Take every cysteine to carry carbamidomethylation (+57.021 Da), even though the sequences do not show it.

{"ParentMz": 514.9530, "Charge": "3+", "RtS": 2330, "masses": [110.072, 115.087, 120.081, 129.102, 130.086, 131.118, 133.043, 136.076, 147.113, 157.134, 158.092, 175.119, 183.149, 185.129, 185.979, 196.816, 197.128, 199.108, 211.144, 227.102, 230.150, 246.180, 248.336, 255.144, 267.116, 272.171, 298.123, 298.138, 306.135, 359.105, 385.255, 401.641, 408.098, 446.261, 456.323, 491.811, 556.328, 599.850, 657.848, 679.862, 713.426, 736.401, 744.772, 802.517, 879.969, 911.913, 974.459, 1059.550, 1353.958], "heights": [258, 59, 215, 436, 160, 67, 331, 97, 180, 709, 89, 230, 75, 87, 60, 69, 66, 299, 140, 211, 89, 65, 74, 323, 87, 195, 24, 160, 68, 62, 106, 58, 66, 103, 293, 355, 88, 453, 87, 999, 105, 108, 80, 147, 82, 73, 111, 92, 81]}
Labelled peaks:
* 175.119 = y_1
* 272.171 = y_2
* 385.255 = y_3
* 713.426 = y_7
* 491.811 = y_9++
* 556.328 = y_10++
* 599.850 = y_11++
* 679.862 = y_12++
* 736.401 = y_13++
* 185.129 = b_2
* 158.092 = y_1-NH3
* 255.144 = y_2-NH3
* 157.134 = a_2
* 183.149 = int IP-CO
* 211.144 = int IP
* 133.043 = imm. C(cam)
Likeliest peptide: ALCSELRGTVAIPR
Chance of being right: 0.99
Alternative assignments: none found
PTMs: only the fixed ones
Molecular formula: C65H115N21O20S
Explained intensity: 52%
Backbone bonds with an ion: 9 of 13
Measured neutral mass: 1541.837 Da
Order taken from the database: L6-R7, G8-A11

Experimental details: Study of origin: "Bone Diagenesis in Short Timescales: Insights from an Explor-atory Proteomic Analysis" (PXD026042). The sample derives from Rattus rattus. Sample conditions: material: limb bone; extract: acid-insoluble guanidine hydrochloride extract. The sample was digested using trypsin. Measurements were performed with Q Exactive HF as the instrument.